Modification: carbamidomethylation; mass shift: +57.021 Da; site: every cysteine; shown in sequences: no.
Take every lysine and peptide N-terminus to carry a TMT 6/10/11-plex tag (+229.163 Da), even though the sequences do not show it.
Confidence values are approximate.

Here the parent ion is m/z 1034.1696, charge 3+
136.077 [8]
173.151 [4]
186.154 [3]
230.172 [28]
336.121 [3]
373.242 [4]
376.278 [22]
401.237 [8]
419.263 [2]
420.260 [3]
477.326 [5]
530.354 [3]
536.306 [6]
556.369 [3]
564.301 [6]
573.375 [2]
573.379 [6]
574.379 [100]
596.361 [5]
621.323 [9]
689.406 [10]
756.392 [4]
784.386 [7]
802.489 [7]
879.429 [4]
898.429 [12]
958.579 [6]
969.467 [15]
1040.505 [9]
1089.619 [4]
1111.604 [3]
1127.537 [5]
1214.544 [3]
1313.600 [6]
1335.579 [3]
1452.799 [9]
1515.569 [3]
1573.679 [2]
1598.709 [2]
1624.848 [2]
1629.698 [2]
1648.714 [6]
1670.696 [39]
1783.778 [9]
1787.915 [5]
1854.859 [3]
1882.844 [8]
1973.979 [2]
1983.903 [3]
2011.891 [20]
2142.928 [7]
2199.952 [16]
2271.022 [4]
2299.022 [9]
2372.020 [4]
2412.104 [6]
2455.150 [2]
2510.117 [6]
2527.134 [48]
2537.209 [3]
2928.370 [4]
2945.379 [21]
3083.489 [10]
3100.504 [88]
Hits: {"GNYGYNAASGEYGDLVEMGVLDPTK + a sodium ion in place of a proton (+21.982 Da) (site open)": 0.90}
From protein: Chaperonin GroEL (groEL, Q0KDR7) | Position in protein: 474-498 | Organism: Cupriavidus necator | Precursor neutral mass: 3099.487 Da
Peak labels:
m/z 136.077: imm. Y
m/z 230.172: intact tag
m/z 373.242: a2
m/z 376.278: y1
m/z 401.237: b2
m/z 477.326: y2
m/z 536.306: a3
m/z 556.369: y3-H2O
m/z 564.301: b3
m/z 574.379: y3
m/z 621.323: b4
m/z 689.406: y4
m/z 756.392: a5
m/z 784.386: b5
m/z 802.489: y5
m/z 898.429: b6
m/z 958.579: y7
m/z 969.467: b7
m/z 1040.505: b8
m/z 1089.619: y8
m/z 1127.537: b9
m/z 1313.600: b11
m/z 1624.848: y13
m/z 1670.696: b14
m/z 1783.778: b15
m/z 1787.915: y14
m/z 1854.859: a16
m/z 1882.844: b16
m/z 1973.979: y16
m/z 1983.903: a17
m/z 2011.891: b17
m/z 2142.928: b18
m/z 2199.952: b19
m/z 2271.022: a20
m/z 2299.022: b20
m/z 2412.104: b21
m/z 2510.117: b22-NH3
m/z 2527.134: b22
m/z 2537.209: y22
m/z 3100.504: p

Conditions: The sample derives from Cupriavidus necator H16. Sample conditions: strain: H16; material: cells. The proteins were cleaved with trypsin. The instrument was Q Exactive. Fragment peaks have been charge-reduced to 1+ wherever their charge could be determined.